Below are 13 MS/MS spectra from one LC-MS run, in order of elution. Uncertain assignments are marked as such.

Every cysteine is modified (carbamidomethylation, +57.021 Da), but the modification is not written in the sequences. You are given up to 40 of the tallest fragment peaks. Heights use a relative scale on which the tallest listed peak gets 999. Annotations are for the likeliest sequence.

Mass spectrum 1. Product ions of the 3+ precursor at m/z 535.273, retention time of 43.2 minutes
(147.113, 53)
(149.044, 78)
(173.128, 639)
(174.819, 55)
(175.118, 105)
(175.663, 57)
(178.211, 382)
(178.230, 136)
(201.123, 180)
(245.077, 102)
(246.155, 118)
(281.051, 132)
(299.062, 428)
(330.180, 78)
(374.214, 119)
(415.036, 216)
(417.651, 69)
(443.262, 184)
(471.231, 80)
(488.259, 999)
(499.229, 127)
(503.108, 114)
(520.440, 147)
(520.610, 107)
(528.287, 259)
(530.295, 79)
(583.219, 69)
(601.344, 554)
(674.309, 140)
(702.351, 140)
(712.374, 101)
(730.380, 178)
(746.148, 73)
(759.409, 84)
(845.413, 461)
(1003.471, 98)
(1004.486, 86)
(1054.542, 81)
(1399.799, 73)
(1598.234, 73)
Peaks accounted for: {"173.128": "a2+", "175.118": "y1+", "201.123": "b2+", "245.077": "internal-DE", "246.155": "y2+", "330.180": "internal-K(gg)S", "374.214": "y3+", "443.262": "b3+", "471.231": "y4-NH3+", "488.259": "y4+", "530.295": "b4+", "601.344": "y5+", "702.351": "y11++", "712.374": "y6-H2O+", "730.380": "y6+", "759.409": "b6+", "845.413": "y7+", "1003.471": "b8+"}
Suggested sequence: SLK(gg)STQDEINQAR
Match confidence: secure, 99%

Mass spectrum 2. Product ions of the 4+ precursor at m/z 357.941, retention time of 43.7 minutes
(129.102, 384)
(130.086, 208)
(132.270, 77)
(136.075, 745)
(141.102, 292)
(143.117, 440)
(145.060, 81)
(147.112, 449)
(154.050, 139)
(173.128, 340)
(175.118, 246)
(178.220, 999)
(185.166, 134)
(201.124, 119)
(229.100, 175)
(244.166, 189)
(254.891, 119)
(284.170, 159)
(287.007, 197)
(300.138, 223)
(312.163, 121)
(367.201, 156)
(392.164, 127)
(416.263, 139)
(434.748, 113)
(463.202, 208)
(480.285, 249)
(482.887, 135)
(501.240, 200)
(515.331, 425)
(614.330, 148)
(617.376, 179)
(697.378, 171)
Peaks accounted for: {"129.102": "y1-H2O+", "130.086": "y1-NH3+", "136.075": "Imm-Y", "147.112": "y1+", "284.170": "y2+", "300.138": "internal-PMA", "392.164": "b3+", "463.202": "b4+", "697.378": "y5+"}
Suggested sequence: YPMAVGLNK(gg)GHK
Match confidence: probable, 90%

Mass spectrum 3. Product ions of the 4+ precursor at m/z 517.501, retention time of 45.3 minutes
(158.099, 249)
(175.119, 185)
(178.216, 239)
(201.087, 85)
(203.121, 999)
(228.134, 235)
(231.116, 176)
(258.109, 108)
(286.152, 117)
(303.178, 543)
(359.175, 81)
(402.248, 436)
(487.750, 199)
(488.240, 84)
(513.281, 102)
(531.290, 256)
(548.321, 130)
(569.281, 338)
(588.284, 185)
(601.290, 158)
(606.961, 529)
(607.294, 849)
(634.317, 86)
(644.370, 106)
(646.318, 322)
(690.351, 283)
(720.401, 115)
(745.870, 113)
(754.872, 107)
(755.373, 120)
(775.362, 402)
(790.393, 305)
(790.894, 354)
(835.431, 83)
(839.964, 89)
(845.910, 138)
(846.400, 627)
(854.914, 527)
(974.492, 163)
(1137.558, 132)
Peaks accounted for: {"175.119": "y1+", "201.087": "internal-EA", "203.121": "a2+", "228.134": "internal-VQ", "231.116": "b2+", "258.109": "internal-QE", "286.152": "y2-NH3+", "303.178": "y2+", "359.175": "b3+", "402.248": "y3+", "487.750": "y8++", "513.281": "y4-H2O+", "531.290": "y4+", "569.281": "y9++", "646.318": "y5+", "690.351": "y10++", "745.870": "y11-H2O++", "754.872": "y11++", "755.373": "y11++ iso1", "775.362": "y6+", "790.393": "y12++", "790.894": "y12++ iso1", "845.910": "y13-H2O++", "846.400": "y7+", "854.914": "y13++", "974.492": "y8+", "1137.558": "y9+"}
Suggested sequence: MVQEAEK(gg)YKAEDEVQR
Match confidence: secure, 99%

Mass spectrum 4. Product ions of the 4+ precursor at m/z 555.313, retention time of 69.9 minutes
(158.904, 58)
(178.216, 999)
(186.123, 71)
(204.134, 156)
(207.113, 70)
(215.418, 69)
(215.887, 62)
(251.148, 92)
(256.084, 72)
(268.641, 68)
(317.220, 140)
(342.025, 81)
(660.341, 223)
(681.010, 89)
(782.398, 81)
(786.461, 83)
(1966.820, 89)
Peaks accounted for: {"186.123": "y2-H2O+", "204.134": "y2+", "251.148": "b2+", "317.220": "y3+", "660.341": "b11++"}
Suggested sequence: HLQLAIRNDEELNK(gg)LLGK
Match confidence: uncertain, 60%

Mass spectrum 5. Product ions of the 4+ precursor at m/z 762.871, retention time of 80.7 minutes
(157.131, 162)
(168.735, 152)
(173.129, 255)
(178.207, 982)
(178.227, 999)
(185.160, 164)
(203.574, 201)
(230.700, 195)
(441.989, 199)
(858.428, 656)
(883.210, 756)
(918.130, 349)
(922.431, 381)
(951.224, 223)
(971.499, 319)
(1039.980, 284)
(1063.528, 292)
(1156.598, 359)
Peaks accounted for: {"858.428": "b7+", "922.431": "y16++", "971.499": "b8+", "1156.598": "y9+"}
Suggested sequence: K(gg)NTDSVVIFSGEGSDELTQGYIYFHK
Match confidence: uncertain, 60%

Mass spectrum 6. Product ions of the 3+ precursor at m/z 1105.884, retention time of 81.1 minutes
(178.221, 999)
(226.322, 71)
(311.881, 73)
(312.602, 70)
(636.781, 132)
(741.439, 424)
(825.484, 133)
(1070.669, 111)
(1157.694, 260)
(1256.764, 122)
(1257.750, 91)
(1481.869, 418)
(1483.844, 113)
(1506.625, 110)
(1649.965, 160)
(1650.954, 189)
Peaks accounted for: {"741.439": "y12++", "825.484": "y14++", "1070.669": "y8+", "1157.694": "y9+", "1256.764": "y10+", "1481.869": "y12+", "1649.965": "y14+", "1650.954": "y14+ iso1"}
Suggested sequence: LLEGDGGPNTGGM(ox)GAYCPAPQVSNDLLLK(gg)IK
Match confidence: uncertain, 50%
Competing matches: LLEGDGGPNTGGM(ox)GAYCPAPQVSNDLLLKIK(gg), outside chance, 10%
Same sequence; the site is what is uncertain.

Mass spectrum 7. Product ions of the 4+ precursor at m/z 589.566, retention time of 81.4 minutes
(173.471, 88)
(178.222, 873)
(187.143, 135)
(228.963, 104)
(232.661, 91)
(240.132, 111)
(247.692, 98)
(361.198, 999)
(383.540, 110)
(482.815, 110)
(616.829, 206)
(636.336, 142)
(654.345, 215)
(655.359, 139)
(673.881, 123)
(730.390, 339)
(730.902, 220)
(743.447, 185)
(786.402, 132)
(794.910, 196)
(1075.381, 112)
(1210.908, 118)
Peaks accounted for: {"240.132": "b2+", "616.829": "y9++", "636.336": "b6-H2O+", "654.345": "b6+", "730.390": "y11++", "786.402": "y12-NH3++", "794.910": "y12++"}
Suggested sequence: (pyro)-QKVDSLLENLEK(gg)IEKEQSK
Match confidence: uncertain, 55%
Competing matches: (pyro)-QKVDSLLENLEKIEK(gg)EQSK, outside chance, 30%
Same sequence; the site is what is uncertain.

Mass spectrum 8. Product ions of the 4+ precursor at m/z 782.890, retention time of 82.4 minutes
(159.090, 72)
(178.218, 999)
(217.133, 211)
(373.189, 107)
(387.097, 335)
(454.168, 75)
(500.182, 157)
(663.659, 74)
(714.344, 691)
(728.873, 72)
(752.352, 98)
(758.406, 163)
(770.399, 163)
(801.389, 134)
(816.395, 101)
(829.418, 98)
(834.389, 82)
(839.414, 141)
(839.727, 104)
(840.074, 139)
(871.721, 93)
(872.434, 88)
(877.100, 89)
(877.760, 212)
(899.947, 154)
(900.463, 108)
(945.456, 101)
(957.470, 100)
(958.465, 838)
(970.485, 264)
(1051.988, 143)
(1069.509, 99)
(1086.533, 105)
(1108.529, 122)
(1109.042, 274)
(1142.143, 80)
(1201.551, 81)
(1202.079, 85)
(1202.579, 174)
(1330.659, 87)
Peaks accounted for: {"373.189": "internal-PFQ", "714.344": "y7+", "728.873": "b12++", "758.406": "b7+", "829.418": "internal-PFK(gg)LND", "899.947": "b15++", "958.465": "y9+", "970.485": "b9+", "1069.509": "y10-NH3+", "1086.533": "y10+", "1330.659": "y12+"}
Suggested sequence: SINKLDSPDPFK(gg)LNDPFQPFPGNDSPK
Match confidence: probable, 90%

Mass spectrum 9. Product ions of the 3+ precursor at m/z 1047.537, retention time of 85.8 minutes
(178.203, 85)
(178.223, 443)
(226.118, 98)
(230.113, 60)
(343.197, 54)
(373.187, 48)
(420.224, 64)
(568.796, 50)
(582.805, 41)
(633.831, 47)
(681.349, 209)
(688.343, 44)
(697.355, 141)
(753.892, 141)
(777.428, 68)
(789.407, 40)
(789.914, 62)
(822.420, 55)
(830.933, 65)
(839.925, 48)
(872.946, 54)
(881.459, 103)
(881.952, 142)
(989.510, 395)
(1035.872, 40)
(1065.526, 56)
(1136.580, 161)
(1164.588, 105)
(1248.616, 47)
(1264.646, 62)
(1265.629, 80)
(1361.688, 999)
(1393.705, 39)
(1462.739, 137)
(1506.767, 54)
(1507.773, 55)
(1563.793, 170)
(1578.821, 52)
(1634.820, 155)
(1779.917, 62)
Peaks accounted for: {"226.118": "internal-PQ", "230.113": "internal-TQ", "343.197": "internal-TQI", "373.187": "internal-PQF", "420.224": "y4+", "568.796": "y10++", "582.805": "b10++", "681.349": "y12++", "688.343": "b12-H2O++", "697.355": "b12++", "753.892": "b13++", "777.428": "y7+", "789.407": "b14++", "789.914": "b14++ iso1", "822.420": "b7+", "830.933": "b15-H2O++", "839.925": "b15++", "881.459": "b16-H2O++", "881.952": "b16-NH3++", "989.510": "y9+", "1065.526": "b9+", "1136.580": "y10+", "1164.588": "b10+", "1248.616": "b11-NH3+", "1264.646": "y11+", "1265.629": "b11+", "1361.688": "y12+", "1393.705": "b12+", "1462.739": "y13+", "1506.767": "b13+", "1507.773": "b13+ iso1", "1563.793": "y14+", "1634.820": "y15+", "1779.917": "b16+"}
Suggested sequence: GTLK(gg)GHNGWVTQIATTPQFPDMILSASR
Match confidence: secure, 99%

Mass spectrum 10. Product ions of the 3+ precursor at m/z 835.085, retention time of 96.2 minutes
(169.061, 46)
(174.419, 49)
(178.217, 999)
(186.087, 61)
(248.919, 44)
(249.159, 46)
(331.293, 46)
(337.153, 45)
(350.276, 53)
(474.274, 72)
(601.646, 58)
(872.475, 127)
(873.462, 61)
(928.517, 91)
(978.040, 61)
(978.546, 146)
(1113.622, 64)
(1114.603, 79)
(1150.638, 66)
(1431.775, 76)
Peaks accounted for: {"169.061": "b2-NH3+", "186.087": "b2+", "474.274": "y4+", "1114.603": "y10+", "1431.775": "y13+"}
Suggested sequence: GQDEASAGGIWGFIK(gg)GVAGNPMVK
Match confidence: uncertain, 60%

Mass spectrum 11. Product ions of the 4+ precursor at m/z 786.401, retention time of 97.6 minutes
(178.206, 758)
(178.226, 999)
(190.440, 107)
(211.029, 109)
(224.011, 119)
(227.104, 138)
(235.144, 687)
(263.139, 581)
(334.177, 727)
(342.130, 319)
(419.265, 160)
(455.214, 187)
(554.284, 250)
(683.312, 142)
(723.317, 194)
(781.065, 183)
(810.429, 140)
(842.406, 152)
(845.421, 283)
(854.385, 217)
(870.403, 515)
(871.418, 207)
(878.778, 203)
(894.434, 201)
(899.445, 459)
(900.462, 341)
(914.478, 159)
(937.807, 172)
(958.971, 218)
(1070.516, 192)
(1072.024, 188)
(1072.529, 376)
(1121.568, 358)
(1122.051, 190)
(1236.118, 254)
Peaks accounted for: {"235.144": "a2+", "263.139": "b2+", "334.177": "b3+", "342.130": "internal-PED", "455.214": "internal-LPED", "554.284": "internal-PEDLV", "723.317": "y6+", "870.403": "y7+", "899.445": "y22+++", "1070.516": "y9+", "1072.024": "y17++", "1072.529": "y17++ iso1", "1121.568": "y18++"}
Suggested sequence: VYALPEDLVEVK(gg)PKMVM(ox)TVFACLM(ox)GR
Match confidence: outside chance, 35%
Competing matches: VYALPEDLVEVKPK(gg)M(ox)VMTVFACLM(ox)GR, outside chance, 35%; VYALPEDLVEVK(gg)PKM(ox)VMTVFACLM(ox)GR, outside chance, 20%
Same sequence; the site is what is uncertain.

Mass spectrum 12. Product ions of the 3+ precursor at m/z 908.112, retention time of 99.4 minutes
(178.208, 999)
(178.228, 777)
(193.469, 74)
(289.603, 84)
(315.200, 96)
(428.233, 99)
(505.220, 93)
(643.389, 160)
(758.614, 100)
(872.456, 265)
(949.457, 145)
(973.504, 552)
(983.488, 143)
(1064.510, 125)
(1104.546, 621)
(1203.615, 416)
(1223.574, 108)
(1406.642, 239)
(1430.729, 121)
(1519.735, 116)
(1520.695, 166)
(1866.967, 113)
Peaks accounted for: {"643.389": "y6+", "872.456": "y8+", "949.457": "b7+", "973.504": "y9+", "1064.510": "b8+", "1104.546": "y10+", "1203.615": "y11+", "1406.642": "b12+", "1430.729": "y14+", "1519.735": "b13+"}
Suggested sequence: SMMK(gg)MLLDPMGGIVMTNDGNAILR
Match confidence: probable, 90%

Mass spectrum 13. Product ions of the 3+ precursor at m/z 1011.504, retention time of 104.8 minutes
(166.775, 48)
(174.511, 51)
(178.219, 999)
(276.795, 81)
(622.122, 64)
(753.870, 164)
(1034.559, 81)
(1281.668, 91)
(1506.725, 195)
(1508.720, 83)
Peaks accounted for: {"753.870": "y11++", "1034.559": "b11+", "1506.725": "y11+"}
Suggested sequence: LGPGGLDPVEVYESLPEELQK(gg)CFDVK
Match confidence: uncertain, 45%
Competing matches: LGPGGLDPVEVYESLPEELQKCFDVK(gg), outside chance, 15%
Same sequence; the site is what is uncertain.

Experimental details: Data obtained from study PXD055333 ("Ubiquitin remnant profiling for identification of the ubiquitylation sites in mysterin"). The sample originates from Homo sapiens. The study maps ubiquitylation sites in the ubiquitin ligase mysterin by ubiquitin remnant (K-ε-GG) profiling. HEK293T cells transiently expressed FLAG-tagged wild-type mysterin or its RING finger, RZ finger, ATPase, or combined mutants, or an empty mock control, each in duplicate. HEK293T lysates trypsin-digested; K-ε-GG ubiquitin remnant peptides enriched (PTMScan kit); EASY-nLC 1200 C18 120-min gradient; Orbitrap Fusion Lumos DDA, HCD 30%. The enzyme used for digestion was trypsin. Data were collected with HCD fragmentation on Orbitrap Fusion Lumos.